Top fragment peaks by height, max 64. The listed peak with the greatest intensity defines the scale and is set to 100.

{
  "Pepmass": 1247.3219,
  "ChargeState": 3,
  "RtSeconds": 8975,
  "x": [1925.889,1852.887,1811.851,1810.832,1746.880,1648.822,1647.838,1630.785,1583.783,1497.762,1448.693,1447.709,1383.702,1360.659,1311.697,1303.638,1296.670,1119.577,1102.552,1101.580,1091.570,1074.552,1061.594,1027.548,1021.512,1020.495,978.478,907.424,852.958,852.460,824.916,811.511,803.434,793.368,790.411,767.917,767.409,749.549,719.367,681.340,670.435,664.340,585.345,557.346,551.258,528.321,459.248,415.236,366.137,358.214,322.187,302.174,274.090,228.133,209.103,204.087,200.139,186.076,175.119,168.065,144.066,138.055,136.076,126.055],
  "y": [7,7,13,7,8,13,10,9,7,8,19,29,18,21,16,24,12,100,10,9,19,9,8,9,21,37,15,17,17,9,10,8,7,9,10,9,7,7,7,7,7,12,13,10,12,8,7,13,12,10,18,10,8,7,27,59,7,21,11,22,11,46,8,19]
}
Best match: AHLNDLENIVPFLGIGLLYSLSGPDLSTALM[Oxidation]HFR
P(correct): 99%
Formula: C171H267N43O49S | Matched intensity: 57% | Backbone bonds with an ion: 19 of 33 | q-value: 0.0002 | From protein: Microsomal glutathione S-transferase 1 (Mgst1, Q91VS7) | Position in protein: 75-108 | Species: Mus musculus | Precursor neutral mass: 3738.944 Da
Annotated peaks: 136.076: imm. Y | 175.119: y1 | 200.139: int(LN-CO) | 209.103: b2 | 228.133: int(LN) | 322.187: b3 | 358.214: int(PFL) | 415.236: int(PFLG) | 459.248: y3 | 528.321: int(PFLGI) | 551.258: b5 | 664.340: b6 | 719.367: y5 | 767.409: b14²⁺ | 767.917: b14²⁺ M+1 | 790.411: y6 | 852.460: b16²⁺ | 852.958: b16²⁺ M+1 | 907.424: b8 | 978.478: y8 | 1020.495: b9 | 1074.552: y9-NH3 | 1091.570: y9 | 1101.580: b10-H2O | 1102.552: b10-NH3 | 1119.577: b10 | 1296.670: y12-CH4SO | 1303.638: y11 | 1360.659: y12 | 1383.702: y13-CH4SO | 1447.709: y13 | 1630.785: y15-NH3 | 1647.838: y15 | 1746.880: y16-CH4SO

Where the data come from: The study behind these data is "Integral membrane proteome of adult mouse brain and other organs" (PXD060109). Taxonomy: Mus musculus. Sample details: genotype: wild type; material: intestine; extract: integral membrane fraction (carbonate-extracted); time: adult. Digestion was done with trypsin.